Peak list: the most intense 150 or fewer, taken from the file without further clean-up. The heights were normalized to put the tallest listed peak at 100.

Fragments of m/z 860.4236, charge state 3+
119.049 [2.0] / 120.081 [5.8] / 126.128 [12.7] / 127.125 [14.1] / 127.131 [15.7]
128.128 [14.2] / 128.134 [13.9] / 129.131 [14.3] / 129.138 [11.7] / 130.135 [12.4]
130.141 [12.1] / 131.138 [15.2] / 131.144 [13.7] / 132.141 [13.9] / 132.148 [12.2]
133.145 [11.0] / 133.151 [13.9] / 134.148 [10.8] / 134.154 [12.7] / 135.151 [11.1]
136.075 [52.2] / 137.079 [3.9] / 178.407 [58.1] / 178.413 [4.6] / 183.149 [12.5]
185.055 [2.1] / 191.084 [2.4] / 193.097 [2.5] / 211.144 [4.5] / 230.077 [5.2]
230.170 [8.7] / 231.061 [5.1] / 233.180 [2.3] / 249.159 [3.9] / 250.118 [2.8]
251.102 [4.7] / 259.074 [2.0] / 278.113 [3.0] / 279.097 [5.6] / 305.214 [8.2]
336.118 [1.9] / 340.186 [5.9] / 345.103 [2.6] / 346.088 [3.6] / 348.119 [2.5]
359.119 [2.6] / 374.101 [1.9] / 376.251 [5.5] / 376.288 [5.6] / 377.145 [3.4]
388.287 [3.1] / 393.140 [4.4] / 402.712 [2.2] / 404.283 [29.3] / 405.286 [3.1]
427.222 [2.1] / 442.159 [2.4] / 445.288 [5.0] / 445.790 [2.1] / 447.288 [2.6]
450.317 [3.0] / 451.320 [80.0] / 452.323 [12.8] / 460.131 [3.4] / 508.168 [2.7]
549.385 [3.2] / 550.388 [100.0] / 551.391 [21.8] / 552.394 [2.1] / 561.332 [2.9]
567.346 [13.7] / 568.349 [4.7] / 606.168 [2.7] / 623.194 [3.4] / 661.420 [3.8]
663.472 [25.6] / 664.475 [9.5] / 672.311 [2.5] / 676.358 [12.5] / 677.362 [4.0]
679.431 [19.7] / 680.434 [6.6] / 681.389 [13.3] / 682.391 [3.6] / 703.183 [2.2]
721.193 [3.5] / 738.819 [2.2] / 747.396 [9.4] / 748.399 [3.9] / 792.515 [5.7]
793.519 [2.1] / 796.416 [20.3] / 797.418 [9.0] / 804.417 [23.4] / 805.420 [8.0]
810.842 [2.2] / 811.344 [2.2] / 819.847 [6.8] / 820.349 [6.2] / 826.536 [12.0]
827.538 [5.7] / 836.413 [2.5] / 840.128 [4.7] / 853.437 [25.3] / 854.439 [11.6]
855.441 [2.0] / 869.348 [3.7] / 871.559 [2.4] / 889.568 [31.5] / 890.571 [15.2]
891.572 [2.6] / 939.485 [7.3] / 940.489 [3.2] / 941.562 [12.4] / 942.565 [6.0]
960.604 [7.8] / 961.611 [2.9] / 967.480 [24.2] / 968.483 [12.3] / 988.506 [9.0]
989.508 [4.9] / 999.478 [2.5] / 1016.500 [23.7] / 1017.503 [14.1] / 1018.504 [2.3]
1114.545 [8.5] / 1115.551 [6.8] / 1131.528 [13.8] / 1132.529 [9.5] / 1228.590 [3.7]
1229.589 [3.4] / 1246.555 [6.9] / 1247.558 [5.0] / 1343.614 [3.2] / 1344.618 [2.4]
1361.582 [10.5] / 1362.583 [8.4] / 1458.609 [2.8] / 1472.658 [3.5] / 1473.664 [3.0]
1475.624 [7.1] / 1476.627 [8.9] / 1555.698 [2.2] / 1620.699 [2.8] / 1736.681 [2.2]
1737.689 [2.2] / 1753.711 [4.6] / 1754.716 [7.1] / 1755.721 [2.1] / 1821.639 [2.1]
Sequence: [+304.2071]-VYNDGYDDDNYDYIVK[+304.2071]
Confidence in the match: firm
Alternative assignments: n/a
Modifications: a TMTpro tag on the N-terminus and a TMTpro tag on K16
Calculated monoisotopic mass: 2578.2361 Da
Precursor error: +5.0 ppm
Explained intensity: 67%
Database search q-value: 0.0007
Fragment ions: y1 (451.32) | y2 (550.39) | y3 (663.47) | y4 (826.54) | y5 (941.56) | b1 (404.28) | b2 (567.35) | b3 (681.39) | b4 (796.42) | b5 (853.44) | b6 (1016.50) | b7 (1131.53) | b8 (1246.56) | b9 (1361.58) | b10 (1475.62) | b12 (1753.71) | b5-NH3 (836.41) | b6-NH3 (999.48) | b10-NH3 (1458.61) | b12-NH3 (1736.68) | a1 (376.29) | a6 (988.51) | int(ND) (230.08) | int(DD) (231.06) | int(YN-CO) (250.12) | int(YD-CO) (251.10) | int(YN) (278.11) | int(YD) (279.10) | int(DGY) (336.12) | int(DDN) (345.10) | int(DDD) (346.09) | int(YND) (393.14) | int(YDY) (442.16) | int(DDDN) (460.13) | int(DDNY) (508.17) | immonium Y (136.08) | cleaved tag (305.21) | reporter ion (126.13) | reporter ion (127.13) | reporter ion (127.13) | reporter ion (128.13) | reporter ion (128.13) | reporter ion (129.13) | reporter ion (129.14) | reporter ion (130.14) | reporter ion (130.14) | reporter ion (131.14) | reporter ion (131.14) | reporter ion (132.14) | reporter ion (132.15) | reporter ion (133.15) | reporter ion (133.15) | reporter ion (134.15) | reporter ion (134.15) | reporter ion (135.15) | immonium Y isotope (137.08) | b1 isotope (405.29) | y1 isotope (452.32) | y2 isotope (551.39) | y2 2nd isotope (552.39) | b2 isotope (568.35) | y3 isotope (664.48) | b3 isotope (682.39) | b4 isotope (797.42) | y4 isotope (827.54) | b5 isotope (854.44) | b5 2nd isotope (855.44) | y5 isotope (942.57) | a6 isotope (989.51) | b6 isotope (1017.50) | b6 2nd isotope (1018.50) | b7 isotope (1132.53) | b8 isotope (1247.56) | b9 isotope (1362.58) | b10 isotope (1476.63) | b12-NH3 isotope (1737.69) | b12 isotope (1754.72) | b12 2nd isotope (1755.72)

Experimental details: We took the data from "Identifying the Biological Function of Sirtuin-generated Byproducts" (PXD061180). Organism(s): Homo sapiens. Sample details: strain: HCT116; material: cell lysate; extract: soluble fraction after 48-58 °C heat gradient; multiplexed treatments: water control, O-acetyl-ADP-ribose, ADP-ribose, nicotinamide, NAD, AMP (1 mM each). Cleavage enzyme: trypsin. Note that the data were acquired on Orbitrap Fusion Lumos with HCD fragmentation.